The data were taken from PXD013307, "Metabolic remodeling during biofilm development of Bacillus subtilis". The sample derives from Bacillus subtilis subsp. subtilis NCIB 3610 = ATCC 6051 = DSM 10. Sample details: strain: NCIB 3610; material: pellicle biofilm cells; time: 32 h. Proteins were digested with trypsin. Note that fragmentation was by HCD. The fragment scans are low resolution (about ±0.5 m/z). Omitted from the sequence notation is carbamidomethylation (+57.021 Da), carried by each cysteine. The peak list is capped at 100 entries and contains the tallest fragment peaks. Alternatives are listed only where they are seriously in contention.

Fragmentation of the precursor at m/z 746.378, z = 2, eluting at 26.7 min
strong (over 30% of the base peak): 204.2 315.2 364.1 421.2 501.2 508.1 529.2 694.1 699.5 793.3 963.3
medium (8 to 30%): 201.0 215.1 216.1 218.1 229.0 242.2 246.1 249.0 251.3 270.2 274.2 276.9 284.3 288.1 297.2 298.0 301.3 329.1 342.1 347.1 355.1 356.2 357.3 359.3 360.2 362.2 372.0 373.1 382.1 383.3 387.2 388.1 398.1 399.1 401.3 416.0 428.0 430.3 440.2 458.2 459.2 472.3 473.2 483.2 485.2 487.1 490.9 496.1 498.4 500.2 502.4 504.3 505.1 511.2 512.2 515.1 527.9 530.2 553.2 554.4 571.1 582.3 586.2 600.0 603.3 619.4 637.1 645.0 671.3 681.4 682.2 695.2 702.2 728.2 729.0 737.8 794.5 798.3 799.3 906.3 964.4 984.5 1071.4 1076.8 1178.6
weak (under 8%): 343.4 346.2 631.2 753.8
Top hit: KGETLGIVGESGCGK
Certainty: 0.50
Alternative assignments: KGETLGLVGESGCGK (0.50)
Observed mass: 1490.741 Da
Peaks accounted for (best match): 204.2 y2 | 364.1 y3 | 421.2 y4 | 508.1 y5 | 637.1 y6 | 694.1 y7 | 793.3 y8 | 906.3 y9 | 963.3 y10 | 315.2 b3 | 416.0 b4 | 529.2 b5 | 586.2 b6 | 699.5 b7 | 984.5 b10 | 1071.4 b11 | 297.2 b3-H2O | 298.0 b3-NH3 | 398.1 b4-H2O | 511.2 b5-H2O | 681.4 b7-H2O | 501.2 a5 | 388.1 a4 or y8-H2O(2+) | 530.2 b5 iso1 | 695.2 y7 iso1 | 794.5 y8 iso1 | 964.4 y10 iso1